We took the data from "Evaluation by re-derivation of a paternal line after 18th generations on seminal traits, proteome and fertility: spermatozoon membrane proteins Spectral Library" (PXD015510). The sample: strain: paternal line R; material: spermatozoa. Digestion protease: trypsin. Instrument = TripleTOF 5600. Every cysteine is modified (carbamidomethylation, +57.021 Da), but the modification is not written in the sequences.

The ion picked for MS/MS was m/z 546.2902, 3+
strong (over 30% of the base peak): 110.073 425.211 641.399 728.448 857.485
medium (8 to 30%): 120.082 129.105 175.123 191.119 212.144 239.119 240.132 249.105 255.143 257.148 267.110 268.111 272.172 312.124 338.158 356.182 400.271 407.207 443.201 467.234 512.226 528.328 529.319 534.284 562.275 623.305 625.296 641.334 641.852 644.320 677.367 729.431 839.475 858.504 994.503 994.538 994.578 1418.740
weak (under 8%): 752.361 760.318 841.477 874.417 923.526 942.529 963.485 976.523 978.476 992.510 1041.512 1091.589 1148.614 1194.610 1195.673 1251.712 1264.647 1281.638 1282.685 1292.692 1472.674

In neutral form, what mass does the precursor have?
1635.849 Da, i.e. (m/z − 1.00728) × 3.

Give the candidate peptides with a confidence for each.
AFHSSLHESIQKPR, probability 0.99

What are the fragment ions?
110.07 Imm-H, 857.49 y7, 728.45 y6, 425.21 internal-HSSL, 641.40 y5, 120.08 Imm-F, 528.33 y4, 191.12 a2, 255.14 y2-NH3, 400.27 y3, 338.16 b3-H2O, 272.17 y2, 839.48 y7-H2O, 994.54 y8, 443.20 b4, 267.11 internal-HE, 512.23 b5-H2O, 1418.74 y12, 976.52 y8-H2O, 1264.65 y11-NH3

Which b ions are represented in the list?
b4.

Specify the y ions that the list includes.
y2, y3, y4, y5, y6, y7, y8 and y12.

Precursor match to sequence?
The computed m/z is 546.2900; the error is therefore +0.4 ppm.